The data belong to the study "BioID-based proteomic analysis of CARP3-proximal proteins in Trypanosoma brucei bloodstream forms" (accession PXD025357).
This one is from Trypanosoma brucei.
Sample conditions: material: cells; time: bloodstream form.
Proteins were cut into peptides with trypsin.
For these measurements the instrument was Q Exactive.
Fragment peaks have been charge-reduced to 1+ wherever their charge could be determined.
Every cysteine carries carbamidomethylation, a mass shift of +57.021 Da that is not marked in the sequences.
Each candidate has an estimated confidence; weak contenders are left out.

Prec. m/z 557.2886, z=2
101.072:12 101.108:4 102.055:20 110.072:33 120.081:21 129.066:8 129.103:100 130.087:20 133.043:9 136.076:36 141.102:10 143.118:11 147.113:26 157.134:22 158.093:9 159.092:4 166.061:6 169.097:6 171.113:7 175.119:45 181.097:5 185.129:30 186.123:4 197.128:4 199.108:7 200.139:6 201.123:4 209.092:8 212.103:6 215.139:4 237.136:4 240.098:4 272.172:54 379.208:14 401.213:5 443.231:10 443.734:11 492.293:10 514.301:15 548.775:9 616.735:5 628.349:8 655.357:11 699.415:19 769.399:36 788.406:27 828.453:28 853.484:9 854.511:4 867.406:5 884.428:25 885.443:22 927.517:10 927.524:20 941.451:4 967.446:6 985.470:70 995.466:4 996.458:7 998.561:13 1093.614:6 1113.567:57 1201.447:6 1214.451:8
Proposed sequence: KTDNYIGFR (confident, 99%)
Modified residues: none
Theoretical neutral mass: 1112.5615 Da
Intensity explained: 34%
Backbone bonds with an ion: 7 of 8
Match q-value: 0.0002
Taxon: Trypanosoma brucei
Residues the ladder does not order: G7-F8
Marked peaks: a1+ (101.108) | imm(F) (120.081) | imm(Y) (136.076) | y1-NH3+ (158.093) | y1+ (175.119) | y3+ (379.208) | y4+ (492.293) | precursor-NH3++ (548.775) | y5+ (655.357) | y6+ (769.399) | y7-NH3+ (867.406) | y7+ (884.428) | y8+ (985.470) | precursor+ (1113.567)